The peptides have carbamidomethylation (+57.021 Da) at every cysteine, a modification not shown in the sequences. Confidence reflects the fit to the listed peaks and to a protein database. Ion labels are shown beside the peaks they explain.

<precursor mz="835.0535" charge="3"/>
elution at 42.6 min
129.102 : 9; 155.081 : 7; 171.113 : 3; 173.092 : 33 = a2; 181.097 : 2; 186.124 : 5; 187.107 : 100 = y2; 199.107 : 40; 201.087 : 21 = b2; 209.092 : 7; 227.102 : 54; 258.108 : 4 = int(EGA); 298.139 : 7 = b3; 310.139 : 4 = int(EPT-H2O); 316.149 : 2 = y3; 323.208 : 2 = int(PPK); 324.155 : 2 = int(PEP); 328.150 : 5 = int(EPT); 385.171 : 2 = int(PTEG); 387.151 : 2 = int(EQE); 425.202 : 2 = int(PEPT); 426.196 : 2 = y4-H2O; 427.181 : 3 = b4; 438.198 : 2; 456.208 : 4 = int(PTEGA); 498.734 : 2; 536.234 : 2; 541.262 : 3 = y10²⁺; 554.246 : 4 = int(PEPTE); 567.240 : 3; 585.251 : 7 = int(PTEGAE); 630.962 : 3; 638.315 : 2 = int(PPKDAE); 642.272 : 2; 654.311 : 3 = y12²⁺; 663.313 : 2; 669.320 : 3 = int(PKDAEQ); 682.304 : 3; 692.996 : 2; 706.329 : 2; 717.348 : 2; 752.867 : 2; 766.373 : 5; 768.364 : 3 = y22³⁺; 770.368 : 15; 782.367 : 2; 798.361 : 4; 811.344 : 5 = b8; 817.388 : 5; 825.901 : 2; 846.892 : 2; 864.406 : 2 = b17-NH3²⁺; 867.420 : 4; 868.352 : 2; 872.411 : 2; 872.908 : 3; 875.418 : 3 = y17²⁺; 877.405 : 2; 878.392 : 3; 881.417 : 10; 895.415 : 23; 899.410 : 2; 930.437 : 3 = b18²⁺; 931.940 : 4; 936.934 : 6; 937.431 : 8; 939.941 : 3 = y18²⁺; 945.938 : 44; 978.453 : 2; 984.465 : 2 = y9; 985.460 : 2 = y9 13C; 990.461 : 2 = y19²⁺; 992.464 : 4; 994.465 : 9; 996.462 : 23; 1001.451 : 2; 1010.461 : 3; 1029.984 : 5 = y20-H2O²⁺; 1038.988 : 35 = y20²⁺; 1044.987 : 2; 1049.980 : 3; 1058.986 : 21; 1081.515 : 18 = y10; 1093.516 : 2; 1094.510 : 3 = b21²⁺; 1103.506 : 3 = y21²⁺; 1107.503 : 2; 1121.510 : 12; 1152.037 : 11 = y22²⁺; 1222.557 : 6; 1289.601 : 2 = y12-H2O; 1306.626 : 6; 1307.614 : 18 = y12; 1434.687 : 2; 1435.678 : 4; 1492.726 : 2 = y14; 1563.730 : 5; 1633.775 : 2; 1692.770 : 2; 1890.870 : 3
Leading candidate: AEPEPTEGAEGKPEPPKDAEQEPA, probability 99%
Molecular formula: C106H163N27O43
Theoretical neutral mass: 2502.1398 Da
Mass error: -0.5 ppm
Intensity explained: 45%
Backbone bonds with an ion: 14 of 23
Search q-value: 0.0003
Species: Bos taurus
Neutral mass: 2502.139 Da
Termini: one end was not made by the enzyme
Order not fixed by the main ion series: A1-E2, A9-E10, G11-K12, P13-E14, P16-D18, A19-Q21, P23-A24

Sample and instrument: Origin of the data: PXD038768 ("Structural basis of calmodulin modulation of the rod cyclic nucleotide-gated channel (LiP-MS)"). Taxonomy: Bos taurus. Recorded for this sample: material: rod outer segment membranes. The sample was digested using trypsin. The mass spectrometer used was Orbitrap Exploris 480, with HCD as the fragmentation method.